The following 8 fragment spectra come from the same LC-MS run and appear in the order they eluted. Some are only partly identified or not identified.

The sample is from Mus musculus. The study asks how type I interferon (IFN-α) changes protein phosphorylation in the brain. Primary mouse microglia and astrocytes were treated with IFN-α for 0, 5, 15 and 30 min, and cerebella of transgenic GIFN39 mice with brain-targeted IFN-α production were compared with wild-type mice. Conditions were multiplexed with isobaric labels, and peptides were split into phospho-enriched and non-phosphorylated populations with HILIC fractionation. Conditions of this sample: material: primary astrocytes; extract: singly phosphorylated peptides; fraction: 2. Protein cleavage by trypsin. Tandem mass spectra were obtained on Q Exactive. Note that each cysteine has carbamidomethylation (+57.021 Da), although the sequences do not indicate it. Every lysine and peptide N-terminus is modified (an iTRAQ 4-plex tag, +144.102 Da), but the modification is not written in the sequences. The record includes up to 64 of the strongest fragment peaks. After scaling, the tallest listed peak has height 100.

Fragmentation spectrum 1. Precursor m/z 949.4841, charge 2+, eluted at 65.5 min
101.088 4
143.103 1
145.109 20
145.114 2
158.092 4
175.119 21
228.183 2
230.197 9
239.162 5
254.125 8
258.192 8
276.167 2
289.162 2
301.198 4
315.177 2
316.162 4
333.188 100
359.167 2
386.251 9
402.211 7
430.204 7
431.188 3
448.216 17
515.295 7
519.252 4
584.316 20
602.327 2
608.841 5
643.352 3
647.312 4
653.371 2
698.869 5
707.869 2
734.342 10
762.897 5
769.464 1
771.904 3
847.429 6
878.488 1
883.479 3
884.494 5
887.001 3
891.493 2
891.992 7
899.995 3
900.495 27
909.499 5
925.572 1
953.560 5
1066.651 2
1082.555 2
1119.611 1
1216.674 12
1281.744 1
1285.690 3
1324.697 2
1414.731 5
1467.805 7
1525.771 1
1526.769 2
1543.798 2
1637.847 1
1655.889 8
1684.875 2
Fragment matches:
* 175.12 = y1
* 276.17 = y2
* 333.19 = y3
* 448.22 = y4
* 519.25 = y5
* 647.31 = y6
* 258.19 = b1
* 386.25 = b2
* 515.30 = b3
* 602.33 = b4
* 158.09 = y1-17
* 315.18 = y3-18
* 316.16 = y3-17
* 430.20 = y4-18
* 431.19 = y4-17
* 1285.69 = y11-98
* 643.35 = y11-98^2+
* 1414.73 = y12-98
* 707.87 = y12-98^2+
* 771.90 = y13-98^2+
* 584.32 = b4-18
* 953.56 = b6-18
* 1066.65 = b7-18
* 1281.74 = b9-98
* 1467.81 = b11-98
* 230.20 = a1
* 900.50 = prec-98^2+
* 145.11 = tag ion
First choice: LQESPKLS(ph)QAN(deam)GTR [fairly high]
PTMs: phosphorylation on S8 and deamidation on N11
Explained intensity: 69%

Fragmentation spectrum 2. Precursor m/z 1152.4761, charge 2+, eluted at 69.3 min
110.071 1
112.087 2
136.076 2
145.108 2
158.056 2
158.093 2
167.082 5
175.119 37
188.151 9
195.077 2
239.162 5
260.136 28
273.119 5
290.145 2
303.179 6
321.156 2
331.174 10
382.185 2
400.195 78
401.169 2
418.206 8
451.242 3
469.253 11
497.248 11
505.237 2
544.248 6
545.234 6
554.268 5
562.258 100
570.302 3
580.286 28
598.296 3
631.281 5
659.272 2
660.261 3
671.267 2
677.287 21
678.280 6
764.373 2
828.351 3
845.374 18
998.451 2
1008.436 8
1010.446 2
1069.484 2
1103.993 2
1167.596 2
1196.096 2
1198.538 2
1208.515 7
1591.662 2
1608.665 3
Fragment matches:
* 175.12 = y1
* 290.15 = y2
* 505.24 = y5
* 562.26 = y6
* 677.29 = y7
* 845.37 = y9
* 1008.44 = y10
* 1208.52 = y12
* 1608.67 = y16
* 260.14 = b1
* 331.17 = b2
* 418.21 = b3
* 158.09 = y1-17
* 273.12 = y2-17
* 544.25 = y6-18
* 545.23 = y6-17
* 659.27 = y7-18
* 660.26 = y7-17
* 828.35 = y9-17
* 1591.66 = y16-17
* 400.20 = b3-18
* 497.25 = b4-18
* 598.30 = b5-98
* 998.45 = b9-98
* 1069.48 = b10-98
* 1198.54 = b11-98
* 303.18 = a2
* 401.17 = int. PSTD
* 112.09 = R-17 immonium
* 136.08 = Y immonium
* 145.11 = tag ion
First choice: DASPT(ph)PSTDAEYPAN(deam)GSGADR [fairly high]
PTMs: phosphorylation on T5 and deamidation on N15
Explained intensity: 79%
From protein: Cytoplasmic protein NCK2 (Nck2, O55033)

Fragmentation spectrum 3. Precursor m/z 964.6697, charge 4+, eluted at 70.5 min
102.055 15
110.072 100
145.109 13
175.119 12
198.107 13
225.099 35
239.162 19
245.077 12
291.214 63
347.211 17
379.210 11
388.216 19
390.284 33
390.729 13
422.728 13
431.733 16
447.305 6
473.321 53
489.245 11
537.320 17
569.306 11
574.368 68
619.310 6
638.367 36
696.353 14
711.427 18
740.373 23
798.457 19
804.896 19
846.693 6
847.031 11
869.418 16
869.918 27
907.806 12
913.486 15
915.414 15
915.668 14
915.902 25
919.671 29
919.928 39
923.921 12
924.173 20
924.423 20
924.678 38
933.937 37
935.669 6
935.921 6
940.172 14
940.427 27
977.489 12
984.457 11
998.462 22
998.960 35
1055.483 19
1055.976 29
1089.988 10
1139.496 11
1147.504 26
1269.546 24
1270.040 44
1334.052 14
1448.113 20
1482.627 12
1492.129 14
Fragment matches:
* 291.21 = y1
* 390.28 = y2
* 537.32 = y3
* 638.37 = y4
* 388.22 = y5^2+
* 431.73 = y6^2+
* 977.49 = y7
* 489.25 = y7^2+
* 696.35 = b4
* 619.31 = b8^2+
* 740.37 = b10^2+
* 804.90 = b11^2+
* 869.42 = b12^2+
* 933.94 = b13^2+
* 998.46 = b14^2+
* 1055.48 = b15^2+
* 473.32 = y3-64
* 574.37 = y4-64
* 711.43 = y5-64
* 379.21 = y5-18^2+
* 798.46 = y6-64
* 422.73 = y6-18^2+
* 913.49 = y7-64
* 1089.99 = b16-98^2+
* 1147.50 = b17-98^2+
* 1269.55 = b19-98^2+
* 1334.05 = b20-98^2+
* 1448.11 = b22-98^2+
* 225.10 = int. SH
* 245.08 = int. DE
* 102.06 = E immonium
* 110.07 = H immonium
* 145.11 = tag ion
* 869.92 = b12^2+ 13C
* 998.96 = b14^2+ 13C
* 1055.98 = b15^2+ 13C
* 1270.04 = b19-98^2+ 13C
First choice: RHEEQQRELEEEEENS(ph)DEDELDSHTM(ox)VK picked at isotope +1 [high]
PTMs: phosphorylation on S16 and oxidation on M26
Explained intensity: 69%
From protein: Serine/threonine-protein kinase 3 (Stk3, Q9JI10)

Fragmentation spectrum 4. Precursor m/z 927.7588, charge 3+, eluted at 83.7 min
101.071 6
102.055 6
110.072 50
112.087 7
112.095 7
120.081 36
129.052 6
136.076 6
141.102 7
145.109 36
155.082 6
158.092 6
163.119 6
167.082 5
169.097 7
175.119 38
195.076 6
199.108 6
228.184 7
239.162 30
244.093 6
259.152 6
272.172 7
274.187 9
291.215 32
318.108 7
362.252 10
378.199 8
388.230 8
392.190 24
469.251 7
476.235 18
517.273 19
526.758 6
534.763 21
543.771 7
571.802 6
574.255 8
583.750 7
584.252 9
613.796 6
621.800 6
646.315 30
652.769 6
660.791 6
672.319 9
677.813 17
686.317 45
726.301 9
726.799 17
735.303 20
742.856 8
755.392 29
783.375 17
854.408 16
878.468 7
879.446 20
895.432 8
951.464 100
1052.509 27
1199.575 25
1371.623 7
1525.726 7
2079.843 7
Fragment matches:
* 175.12 = y1
* 274.19 = y2
* 388.23 = y3
* 517.27 = y4
* 646.32 = y5
* 783.38 = y6
* 392.19 = y6^2+
* 854.41 = y7
* 951.46 = y8
* 476.24 = y8^2+
* 1052.51 = y9
* 526.76 = y9^2+
* 1199.58 = y10
* 259.15 = b1
* 583.75 = b9^2+
* 735.30 = b12^2+
* 158.09 = y1-17
* 755.39 = b6-98
* 378.20 = b6-98^2+
* 534.76 = b9-98^2+
* 621.80 = b11-98^2+
* 1371.62 = b12-98
* 686.32 = b12-98^2+
* 726.30 = b12-18^2+
* 742.86 = b13-98^2+
* 141.10 = int. PA-28
* 169.10 = int. PA
* 199.11 = int. PT
* 244.09 = int. EN
* 102.06 = E immonium
* 110.07 = H immonium
* 112.09 = R-17 immonium
* 120.08 = F immonium
* 145.11 = tag ion
* 584.25 = b9^2+ 13C
First choice: NS(ph)SPRSPTN(deam)SSEIFTPAHEENVR [fairly high]
PTMs: phosphorylation on S2 and deamidation on N9
Explained intensity: 71%
From protein: Mapk-regulated corepressor-interacting protein 1 (Mcrip1, Q3UGS4)

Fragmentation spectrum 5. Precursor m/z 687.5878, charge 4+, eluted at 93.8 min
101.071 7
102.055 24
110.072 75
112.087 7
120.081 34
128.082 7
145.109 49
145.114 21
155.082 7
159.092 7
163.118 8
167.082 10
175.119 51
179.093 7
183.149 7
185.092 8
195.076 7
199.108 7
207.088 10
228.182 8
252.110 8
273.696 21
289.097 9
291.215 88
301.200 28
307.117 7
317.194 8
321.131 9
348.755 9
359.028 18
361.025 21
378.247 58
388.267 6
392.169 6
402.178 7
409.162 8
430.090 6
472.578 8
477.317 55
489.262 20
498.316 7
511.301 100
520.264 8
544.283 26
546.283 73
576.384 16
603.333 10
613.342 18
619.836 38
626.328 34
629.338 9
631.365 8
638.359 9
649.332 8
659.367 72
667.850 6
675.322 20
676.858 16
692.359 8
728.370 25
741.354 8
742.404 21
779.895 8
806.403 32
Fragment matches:
* 291.22 = y1
* 511.30 = y3
* 626.33 = y4
* 741.35 = y5
* 619.84 = y8^2+
* 676.86 = y9^2+
* 489.26 = b3
* 546.28 = b4
* 659.37 = b5
* 806.40 = b6
* 667.85 = y9-18^2+
* 779.90 = y11-98^2+
* 742.40 = b6-64
* 649.33 = b11-98^2+
* 252.11 = int. HN
* 289.10 = int. CAG
* 402.18 = int. CAGI
* 498.32 = int. PKQ
* 613.34 = int. PKQD
* 728.37 = int. PKQDN(deam)
* 101.07 = Q immonium
* 110.07 = H immonium
* 145.11 = tag ion
First choice: LCAGIM(ox)ITAS(ph)HNPKQDN(deam)GYK [medium]

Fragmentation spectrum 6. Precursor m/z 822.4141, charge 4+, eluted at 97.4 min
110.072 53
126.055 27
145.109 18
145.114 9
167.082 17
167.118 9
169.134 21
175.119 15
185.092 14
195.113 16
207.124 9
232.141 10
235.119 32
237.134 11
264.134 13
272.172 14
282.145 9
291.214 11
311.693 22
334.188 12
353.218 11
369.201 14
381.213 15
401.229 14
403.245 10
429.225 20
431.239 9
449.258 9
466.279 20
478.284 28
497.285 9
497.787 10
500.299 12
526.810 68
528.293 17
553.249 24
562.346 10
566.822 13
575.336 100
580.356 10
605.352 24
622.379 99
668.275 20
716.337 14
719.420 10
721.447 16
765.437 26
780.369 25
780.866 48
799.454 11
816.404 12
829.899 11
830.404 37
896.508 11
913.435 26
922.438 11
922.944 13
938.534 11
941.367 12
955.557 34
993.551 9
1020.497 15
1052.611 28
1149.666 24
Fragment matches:
* 175.12 = y1
* 272.17 = y2
* 622.38 = y5
* 311.69 = y5^2+
* 721.45 = y6
* 955.56 = y8
* 478.28 = y8^2+
* 1052.61 = y9
* 526.81 = y9^2+
* 1149.67 = y10
* 575.34 = y10^2+
* 765.44 = y14^2+
* 232.14 = b1
* 369.20 = b2
* 605.35 = y5-17
* 938.53 = y8-17
* 566.82 = y10-17^2+
* 553.25 = b4-18
* 668.28 = b5-18
* 941.37 = b8-98
* 716.34 = b11-98^2+
* 780.87 = b12-98^2+
* 830.40 = b13-98^2+
* 922.44 = b15-98^2+
* 1020.50 = b17-98^2+
* 167.08 = int. PS-18
* 167.12 = int. PP-28
* 185.09 = int. PS
* 195.11 = int. PP
* 207.12 = int. PH-28
* 235.12 = int. PH
* 237.13 = int. HV
* 264.13 = int. PSP-18
* 282.15 = int. PSP
* 334.19 = int. PHV
* 381.21 = int. VPSP
* 429.23 = int. PPPH
* 431.24 = int. PPHV
* 528.29 = int. PPPHV
* 110.07 = H immonium
* 145.11 = tag ion
* 922.94 = b15-98^2+ 13C
First choice: SHSDN(deam)GT(ph)DAFKEVPSPVPPPHVPPRPR [medium] or SHS(ph)DNGTDAFKEVPSPVPPPHVPPRPR picked at isotope +1 [very low] or SHSDNGT(ph)DAFKEVPSPVPPPHVPPRPR picked at isotope +1 [very low]
From protein: Sorbin and SH3 domain-containing protein 2 (Sorbs2, Q3UTJ2)

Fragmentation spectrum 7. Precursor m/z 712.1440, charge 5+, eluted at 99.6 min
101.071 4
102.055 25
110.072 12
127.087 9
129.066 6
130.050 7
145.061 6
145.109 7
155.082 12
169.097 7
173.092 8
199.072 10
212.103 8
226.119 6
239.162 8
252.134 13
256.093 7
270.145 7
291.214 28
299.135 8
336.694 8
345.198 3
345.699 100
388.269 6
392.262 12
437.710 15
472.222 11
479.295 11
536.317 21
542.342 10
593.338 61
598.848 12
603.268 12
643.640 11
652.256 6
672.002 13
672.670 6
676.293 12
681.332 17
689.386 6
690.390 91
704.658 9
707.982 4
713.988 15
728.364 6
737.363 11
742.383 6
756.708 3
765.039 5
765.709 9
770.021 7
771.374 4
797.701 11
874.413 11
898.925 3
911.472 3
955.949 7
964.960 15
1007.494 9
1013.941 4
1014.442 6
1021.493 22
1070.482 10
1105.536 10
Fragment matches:
* 291.21 = y1
* 392.26 = y2
* 479.30 = y3
* 536.32 = y4
* 593.34 = y5
* 690.39 = y6
* 345.70 = y6^2+
* 874.41 = b6
* 437.71 = b6^2+
* 652.26 = b9^2+
* 1013.94 = b14^2+
* 676.29 = b14^3+
* 1070.48 = b15^2+
* 713.99 = b15^3+
* 770.02 = b17^3+
* 336.69 = y6-18^2+
* 472.22 = b7-98^2+
* 603.27 = b9-98^2+
* 964.96 = b14-98^2+
* 1021.49 = b15-98^2+
* 1105.54 = b17-98^2+
* 127.09 = int. PG-28
* 129.07 = int. AG
* 145.06 = int. GS
* 155.08 = int. PG
* 169.10 = int. PA
* 173.09 = int. AT
* 212.10 = int. PGG
* 252.13 = int. PAT-18
* 270.15 = int. PAT
* 299.14 = int. PGGS
* 101.07 = Q immonium
* 102.06 = E immonium
* 145.11 = tag ion
* 1014.44 = b14^2+ 13C
First choice: SQNREDS(ph)FDYSKSNLPATAGSEIPGGSTK picked at isotope +1 [fairly high]
PTMs: phosphorylation on S7
Explained intensity: 73%
From protein: Tight junction protein 2 (Tjp2, Q9Z0U1)

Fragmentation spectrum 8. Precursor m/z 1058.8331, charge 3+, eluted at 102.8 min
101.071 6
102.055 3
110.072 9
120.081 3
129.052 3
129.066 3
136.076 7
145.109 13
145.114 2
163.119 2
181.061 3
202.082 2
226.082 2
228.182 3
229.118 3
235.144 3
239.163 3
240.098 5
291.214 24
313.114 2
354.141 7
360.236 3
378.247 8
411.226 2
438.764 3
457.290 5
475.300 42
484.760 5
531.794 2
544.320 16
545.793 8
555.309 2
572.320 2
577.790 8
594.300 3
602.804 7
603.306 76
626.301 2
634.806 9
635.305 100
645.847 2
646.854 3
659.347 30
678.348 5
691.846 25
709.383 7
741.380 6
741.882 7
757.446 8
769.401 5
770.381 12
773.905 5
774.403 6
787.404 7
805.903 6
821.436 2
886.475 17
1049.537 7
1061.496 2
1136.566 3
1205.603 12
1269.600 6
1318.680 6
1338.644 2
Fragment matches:
* 291.21 = y1
* 378.25 = y2
* 475.30 = y3
* 821.44 = b4
* 411.23 = b4^2+
* 484.76 = b5^2+
* 577.79 = b7^2+
* 1269.60 = b8
* 635.31 = b8^2+
* 691.85 = b9^2+
* 741.38 = b10^2+
* 805.90 = b11^2+
* 360.24 = y2-18
* 457.29 = y3-18
* 544.32 = y4-98
* 659.35 = y5-98
* 787.40 = y6-98
* 886.48 = y7-98
* 1049.54 = y8-98
* 757.45 = b4-64
* 1136.57 = b7-18
* 1205.60 = b8-64
* 626.30 = b8-18^2+
* 1318.68 = b9-64
* 202.08 = int. NS
* 229.12 = int. DL
* 101.07 = Q immonium
* 102.06 = E immonium
* 120.08 = F immonium
* 136.08 = Y immonium
* 145.11 = tag ion
* 741.88 = b10^2+ 13C
First choice: M(ox)QKEFGEDLVEQNSSYVQDS(ph)PSK picked at isotope +1 [high]
PTMs: oxidation on M1 and phosphorylation on S20
Explained intensity: 65%
From protein: mRNA cap guanine-N(7) methyltransferase (Rnmt, Q9D0L8)